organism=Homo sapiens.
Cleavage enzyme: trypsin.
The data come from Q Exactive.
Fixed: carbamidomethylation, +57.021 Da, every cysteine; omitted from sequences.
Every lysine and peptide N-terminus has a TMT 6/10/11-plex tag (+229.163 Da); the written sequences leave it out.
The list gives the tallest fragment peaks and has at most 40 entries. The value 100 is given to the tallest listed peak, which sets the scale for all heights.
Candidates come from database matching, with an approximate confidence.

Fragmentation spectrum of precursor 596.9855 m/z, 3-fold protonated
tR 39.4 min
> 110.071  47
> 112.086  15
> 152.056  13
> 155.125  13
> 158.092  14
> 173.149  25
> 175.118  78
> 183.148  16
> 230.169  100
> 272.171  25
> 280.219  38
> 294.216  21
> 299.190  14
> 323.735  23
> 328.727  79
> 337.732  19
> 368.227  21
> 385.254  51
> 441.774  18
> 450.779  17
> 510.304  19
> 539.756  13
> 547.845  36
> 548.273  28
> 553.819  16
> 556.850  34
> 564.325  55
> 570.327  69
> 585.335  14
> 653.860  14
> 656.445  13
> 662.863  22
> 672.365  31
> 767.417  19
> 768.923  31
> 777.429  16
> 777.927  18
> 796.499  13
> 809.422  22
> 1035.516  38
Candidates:
  KS(+79.97)PEHSAEPIR (0.99)
Formula: C69[13C]8H128N19[15N]2O25P; Monoisotopic mass: 1787.9337 Da; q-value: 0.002; Taxon: Homo sapiens; Cleavage: one end was not made by the enzyme
Peak labels:
- 110.071: imm H
- 112.086: imm R-NH3
- 158.092: y1-NH3
- 175.118: y1
- 230.169: intact tag
- 294.216: b1(2+)
- 328.727: b2-H3PO4(2+)
- 368.227: y3-NH3
- 385.254: y3
- 441.774: b4-H3PO4(2+)
- 510.304: b5-H3PO4(2+)
- 553.819: b6-H3PO4(2+)
- 564.325: prec-H3PO4(3+)
- 585.335: y5
- 653.860: b8-H3PO4(2+)
- 656.445: b2-H3PO4
- 672.365: y6
- 809.422: y7
- 1035.516: y9